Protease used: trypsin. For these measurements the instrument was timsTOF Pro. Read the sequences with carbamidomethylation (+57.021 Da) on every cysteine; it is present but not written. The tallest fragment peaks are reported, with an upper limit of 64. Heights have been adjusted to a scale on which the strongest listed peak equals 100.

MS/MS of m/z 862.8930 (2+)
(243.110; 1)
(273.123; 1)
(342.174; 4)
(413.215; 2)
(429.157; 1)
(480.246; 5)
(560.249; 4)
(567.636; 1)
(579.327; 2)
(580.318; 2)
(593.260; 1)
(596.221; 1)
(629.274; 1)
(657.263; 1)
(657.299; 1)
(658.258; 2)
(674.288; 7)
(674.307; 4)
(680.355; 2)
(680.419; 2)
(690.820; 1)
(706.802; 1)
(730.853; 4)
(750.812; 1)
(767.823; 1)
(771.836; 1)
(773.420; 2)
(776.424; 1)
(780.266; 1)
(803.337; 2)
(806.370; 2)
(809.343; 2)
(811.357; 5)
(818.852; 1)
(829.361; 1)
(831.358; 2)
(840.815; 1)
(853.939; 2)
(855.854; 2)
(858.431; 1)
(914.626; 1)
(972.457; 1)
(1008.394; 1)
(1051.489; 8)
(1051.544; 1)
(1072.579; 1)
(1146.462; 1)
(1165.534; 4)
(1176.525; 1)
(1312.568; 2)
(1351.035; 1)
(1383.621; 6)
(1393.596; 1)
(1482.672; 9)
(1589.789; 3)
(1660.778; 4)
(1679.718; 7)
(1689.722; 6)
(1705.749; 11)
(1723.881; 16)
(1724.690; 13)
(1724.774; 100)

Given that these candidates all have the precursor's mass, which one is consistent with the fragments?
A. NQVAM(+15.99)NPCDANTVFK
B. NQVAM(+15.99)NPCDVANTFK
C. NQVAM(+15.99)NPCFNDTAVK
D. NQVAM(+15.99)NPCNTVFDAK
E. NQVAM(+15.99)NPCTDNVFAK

The answer is NQVAM(+15.99)NPCNTVFDAK, option D. b and y ions matched: 10 for A, 11 for B, 10 for C, 13 for D and 10 for E.

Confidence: firm
Annotated peaks: 480.246 (y4) | 680.355 (y6) | 1051.489 (y9) | 1165.534 (y10) | 1312.568 (y11) | 1383.621 (y12) | 1482.672 (y13) | 243.110 (b2) | 342.174 (b3) | 413.215 (b4) | 560.249 (b5) | 674.288 (b6) | 1146.462 (b10) | 657.263 (b6-NH3) | 1724.774 (precursor)